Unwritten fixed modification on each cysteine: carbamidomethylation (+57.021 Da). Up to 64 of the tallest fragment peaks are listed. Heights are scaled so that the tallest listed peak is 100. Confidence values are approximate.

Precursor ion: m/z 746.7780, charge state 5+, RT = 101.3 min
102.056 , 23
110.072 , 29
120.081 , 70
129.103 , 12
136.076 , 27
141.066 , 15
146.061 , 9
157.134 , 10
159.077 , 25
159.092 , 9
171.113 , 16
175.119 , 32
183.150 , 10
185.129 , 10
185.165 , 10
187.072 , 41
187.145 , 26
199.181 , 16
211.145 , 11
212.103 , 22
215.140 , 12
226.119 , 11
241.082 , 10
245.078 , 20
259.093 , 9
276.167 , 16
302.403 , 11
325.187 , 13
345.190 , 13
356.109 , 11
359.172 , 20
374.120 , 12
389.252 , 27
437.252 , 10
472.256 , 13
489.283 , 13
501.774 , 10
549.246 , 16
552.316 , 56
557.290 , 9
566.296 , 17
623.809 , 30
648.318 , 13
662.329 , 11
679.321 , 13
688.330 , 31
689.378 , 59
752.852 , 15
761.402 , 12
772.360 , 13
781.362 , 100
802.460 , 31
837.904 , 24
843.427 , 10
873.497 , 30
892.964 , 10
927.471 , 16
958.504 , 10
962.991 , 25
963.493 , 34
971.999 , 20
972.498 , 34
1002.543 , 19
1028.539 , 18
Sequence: IPNFW[+3.9949]VTTFVNHPQVSALLGEEDEEALHYLTR
Chance of being right: 0.90
Mods: oxidation to kynurenine on W5 | Monoisotopic mass: 3728.8475 Da | Mass error: +1.6 ppm | Intensity explained: 94% | Backbone bonds with an ion: 23 of 31 | Protein: Protein SET (SET, Q01105) | Protein positions: 91-122 | Neutral mass: 3728.854 Da | Order not shown by the fragments: I1-P2, F9-Q14, S16-A17
Ion assignments:
175.12,y1
276.17,y2
389.25,y3
552.32,y4
689.38,y5
345.19,y5^2
802.46,y6
873.50,y7
437.25,y7^2
1002.54,y8
501.77,y8^2
566.30,y9^2
623.81,y10^2
688.33,y11^2
752.85,y12^2
781.36,y13^2
837.90,y14^2
211.15,b2
325.19,b3
472.26,b4
662.33,b5
761.40,b6
963.49,b8
843.43,b14^2
892.96,b15^2
972.00,b17^2
1028.54,b18^2
557.29,y9-H2O^2
679.32,y11-H2O^2
772.36,y13-H2O^2
927.47,b16-H2O^2
962.99,b17-H2O^2
183.15,a2
141.07,internal-SA-H2O
157.13,internal-AL-CO
159.08,internal-SA
171.11,internal-LG
185.13,internal-AL
187.07,internal-GE
187.15,internal-LT-CO
212.10,internal-PN
215.14,internal-LT
226.12,internal-PQ
241.08,internal-EE-H2O
245.08,internal-ED
259.09,internal-EE
356.11,internal-EED-H2O
359.17,internal-PNF
374.12,internal-EED
549.25,internal-PNFW[+3.9949]
648.32,internal-PNFW[+3.9949]V
102.06,Imm-E
110.07,Imm-H
120.08,Imm-F
136.08,Imm-Y
159.09,Imm-W
972.50,b17^2+i

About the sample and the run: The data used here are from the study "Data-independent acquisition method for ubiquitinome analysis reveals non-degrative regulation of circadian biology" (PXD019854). The analysed material came from Homo sapiens. The proteins were cleaved with trypsin. Precursors were fragmented using HCD; instrument: Q Exactive.